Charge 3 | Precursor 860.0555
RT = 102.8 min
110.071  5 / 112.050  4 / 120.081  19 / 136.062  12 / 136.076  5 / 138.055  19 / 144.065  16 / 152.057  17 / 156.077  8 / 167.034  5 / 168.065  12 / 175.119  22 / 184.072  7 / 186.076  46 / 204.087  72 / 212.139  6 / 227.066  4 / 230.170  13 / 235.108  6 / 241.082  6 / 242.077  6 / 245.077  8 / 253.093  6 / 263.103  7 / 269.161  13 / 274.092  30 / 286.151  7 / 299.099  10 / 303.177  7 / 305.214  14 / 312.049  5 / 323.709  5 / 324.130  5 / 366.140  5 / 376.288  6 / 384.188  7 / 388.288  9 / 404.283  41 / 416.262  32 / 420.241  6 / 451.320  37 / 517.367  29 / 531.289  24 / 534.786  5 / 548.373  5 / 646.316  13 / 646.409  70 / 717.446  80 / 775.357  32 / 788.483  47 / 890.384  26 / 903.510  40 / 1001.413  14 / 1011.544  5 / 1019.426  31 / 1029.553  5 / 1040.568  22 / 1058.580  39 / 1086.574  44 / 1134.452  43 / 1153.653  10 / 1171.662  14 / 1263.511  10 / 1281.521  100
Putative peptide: [+304.2071]-VLEAADGS[+79.9663]GIFDEDEDDLQR
Assignment confidence: very high
PTMs: a TMTpro tag on the N-terminus and phosphorylation on S8; Calculated monoisotopic mass: 2577.1444 Da; Matched intensity: 61%; Backbone bonds with an ion: 16 of 19; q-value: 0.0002; Protein match: Ataxin-3 (Atxn3, Q9CVD2); Measured neutral mass: 2577.145 Da; Order not fixed by the main ion series: G7-I10
Peaks accounted for: {"Imm-F": 120.08, "y(1)": 175.12, "int(DE-H2O)": 227.07, "int(FD-CO)": 235.11, "int(DE)": 245.08, "int(FD)": 263.10, "y(2)-NH3": 286.15, "y(2)": 303.18, "tag ion": 305.21, "a(1)": 376.29, "b(1)": 404.28, "y(3)": 416.26, "b(2)": 517.37, "y(4)": 531.29, "y(5)": 646.32, "b(3)": 646.41, "b(4)": 717.45, "y(6)": 775.36, "b(5)": 788.48, "y(7)": 890.38, "b(6)": 903.51, "y(8)-H2O": 1001.41, "y(8)": 1019.43, "b(8)-H3PO4": 1029.55, "b(9)-H3PO4": 1086.57, "y(9)": 1134.45, "y(10)-H2O": 1263.51, "y(10)": 1281.52}

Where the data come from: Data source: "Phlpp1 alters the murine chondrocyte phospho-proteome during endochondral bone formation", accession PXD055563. Sample species: Mus musculus. Sample conditions: material: chondrocytes; extract: phosphopeptide enriched (Fe-NTA); fraction: 06. Protease for the digest: trypsin. Acquired on Orbitrap Fusion Lumos.